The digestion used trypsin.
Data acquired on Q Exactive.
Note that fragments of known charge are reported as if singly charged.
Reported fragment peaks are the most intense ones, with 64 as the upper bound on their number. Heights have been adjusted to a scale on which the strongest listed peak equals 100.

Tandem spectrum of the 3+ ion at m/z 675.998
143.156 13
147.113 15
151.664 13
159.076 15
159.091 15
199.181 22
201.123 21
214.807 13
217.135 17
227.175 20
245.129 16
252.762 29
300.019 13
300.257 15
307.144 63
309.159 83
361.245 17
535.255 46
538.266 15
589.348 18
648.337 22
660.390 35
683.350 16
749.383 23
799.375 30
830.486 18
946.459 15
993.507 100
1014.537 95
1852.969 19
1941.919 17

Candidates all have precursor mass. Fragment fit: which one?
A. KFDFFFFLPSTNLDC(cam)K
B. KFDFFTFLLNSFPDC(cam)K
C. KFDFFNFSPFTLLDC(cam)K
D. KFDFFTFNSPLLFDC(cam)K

C

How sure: confident
Fragment annotation: y(1) at 147.11, y(2) at 307.14, y(4) at 535.26, b(4) at 538.27, y(5) at 648.34, y(6) at 749.38, b(6) at 799.38, y(8) at 993.51